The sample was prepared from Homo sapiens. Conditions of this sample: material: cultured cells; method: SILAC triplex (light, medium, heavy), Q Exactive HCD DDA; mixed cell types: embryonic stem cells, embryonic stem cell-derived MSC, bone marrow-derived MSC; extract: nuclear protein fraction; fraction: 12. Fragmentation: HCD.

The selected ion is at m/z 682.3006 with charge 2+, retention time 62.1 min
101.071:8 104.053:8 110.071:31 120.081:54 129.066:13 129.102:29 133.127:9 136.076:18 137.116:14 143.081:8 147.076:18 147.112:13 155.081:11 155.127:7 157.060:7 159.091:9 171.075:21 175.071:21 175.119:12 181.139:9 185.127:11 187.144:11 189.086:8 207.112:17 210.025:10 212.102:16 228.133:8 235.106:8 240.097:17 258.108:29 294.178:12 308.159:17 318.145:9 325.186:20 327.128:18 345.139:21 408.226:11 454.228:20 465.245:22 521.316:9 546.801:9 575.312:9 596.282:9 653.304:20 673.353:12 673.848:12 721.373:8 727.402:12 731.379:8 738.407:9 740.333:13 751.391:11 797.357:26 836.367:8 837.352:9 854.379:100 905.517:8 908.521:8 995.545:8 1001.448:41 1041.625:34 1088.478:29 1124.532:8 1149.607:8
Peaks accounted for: y_1 +K = 147.112, y_2 +F = 294.178, y_3 +N = 408.226, y_4 +G = 465.245, y_5 +M = 596.282, y_6 +G = 653.304, y_7 +S = 740.333, y_8 +G = 797.357, y_9 +G = 854.379, y_10 +F = 1001.448, y_11 +S = 1088.478, b_2 +SS = 175.071, y_1-H2O = 129.102, y_9-H2O = 836.367, y_9-NH3 = 837.352, b_2-H2O = 157.060, b_3-H2O = 258.108, b_4-H2O = 345.139, a_2 = 147.076, internal-ST-H2O = 171.075, internal-ST = 189.086, internal-SF-CO = 207.112, internal-SF = 235.106, imm(M) = 104.053, imm(F) = 120.081
Peptide call: SSTSFGGSGMGNFK, firm, 99%
PTMs: none
Elemental formula: C57H86N16O21S
Monoisotopic mass: 1362.5874 Da
Precursor mass error: -0.6 ppm
Intensity explained: 54%
Bonds covered: 12 of 13